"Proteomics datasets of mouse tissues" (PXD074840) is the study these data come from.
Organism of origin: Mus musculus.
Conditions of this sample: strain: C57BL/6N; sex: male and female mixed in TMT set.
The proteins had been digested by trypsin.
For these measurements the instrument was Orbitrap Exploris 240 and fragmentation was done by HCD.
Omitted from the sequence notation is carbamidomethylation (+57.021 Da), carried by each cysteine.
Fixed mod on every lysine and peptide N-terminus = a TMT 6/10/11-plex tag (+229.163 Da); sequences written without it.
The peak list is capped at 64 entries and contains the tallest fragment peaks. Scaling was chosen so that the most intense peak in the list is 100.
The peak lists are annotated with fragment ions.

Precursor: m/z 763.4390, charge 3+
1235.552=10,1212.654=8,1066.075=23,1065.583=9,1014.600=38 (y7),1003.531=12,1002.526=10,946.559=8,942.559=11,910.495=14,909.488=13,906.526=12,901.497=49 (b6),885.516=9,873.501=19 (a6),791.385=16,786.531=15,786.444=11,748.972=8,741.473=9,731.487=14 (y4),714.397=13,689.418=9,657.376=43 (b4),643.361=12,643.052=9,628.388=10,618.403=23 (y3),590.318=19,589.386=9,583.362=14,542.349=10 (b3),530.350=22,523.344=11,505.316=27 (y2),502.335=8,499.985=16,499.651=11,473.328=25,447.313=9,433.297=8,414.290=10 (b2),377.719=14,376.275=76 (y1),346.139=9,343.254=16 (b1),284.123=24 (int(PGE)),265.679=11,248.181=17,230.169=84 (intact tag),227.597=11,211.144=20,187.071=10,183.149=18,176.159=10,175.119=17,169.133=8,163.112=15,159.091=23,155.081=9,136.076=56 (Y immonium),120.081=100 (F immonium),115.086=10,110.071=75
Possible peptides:
1. LAQDPFPLYPGELLEK | high
Molecular formula: C103[13C]8H172N20[15N]2O29 | Calculated monoisotopic mass: 2287.2870 Da | Precursor mass error: +3.6 ppm | Intensity explained: 46% | Cleavages seen: 10 of 15 | Organism: Mus musculus | Observed mass: 2287.295 Da | Stretches of unproven order: P5-F6, P7-Y9, P10-E12